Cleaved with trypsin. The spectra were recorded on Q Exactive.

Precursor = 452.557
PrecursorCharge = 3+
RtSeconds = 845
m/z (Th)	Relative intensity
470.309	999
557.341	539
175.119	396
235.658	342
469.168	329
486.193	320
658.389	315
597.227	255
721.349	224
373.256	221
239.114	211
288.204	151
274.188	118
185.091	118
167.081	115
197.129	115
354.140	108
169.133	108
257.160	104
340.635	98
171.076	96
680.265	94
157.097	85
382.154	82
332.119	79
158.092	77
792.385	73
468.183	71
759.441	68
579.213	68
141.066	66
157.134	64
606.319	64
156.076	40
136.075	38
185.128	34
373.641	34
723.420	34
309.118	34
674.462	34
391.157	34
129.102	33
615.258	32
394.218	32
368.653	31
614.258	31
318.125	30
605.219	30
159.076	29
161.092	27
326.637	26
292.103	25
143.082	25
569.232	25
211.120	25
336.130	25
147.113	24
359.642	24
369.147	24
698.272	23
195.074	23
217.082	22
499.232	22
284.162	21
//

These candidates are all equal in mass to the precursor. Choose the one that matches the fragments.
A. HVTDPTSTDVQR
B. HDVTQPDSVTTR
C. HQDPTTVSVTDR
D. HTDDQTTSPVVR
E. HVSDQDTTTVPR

D. Matching the b and y ions to the spectrum gives 1 for A, 1 for B, 1 for C, 13 for D and 1 for E.

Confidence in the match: 99%
Fragment matches:
ion	m/z
internal SP-CO	157.097
y1-NH3	158.092
internal SP-H2O	167.081
internal PV-CO	169.133
y1	175.119
internal SP	185.091
internal PV	197.129
a2	211.120
internal TD	217.082
y4 2+	235.658
b2	239.114
y2-NH3	257.160
y2	274.188
internal SPV	284.162
b3-H2O	336.130
b6-H2O 2+	340.635
b3	354.140
y3	373.256
b7-H2O 2+	391.157
b4	469.168
y4	470.309
y5	557.341
a5	569.232
b5-H2O	579.213
b5	597.227
y6	658.389
b6-H2O	680.265
b6	698.272
y7	759.441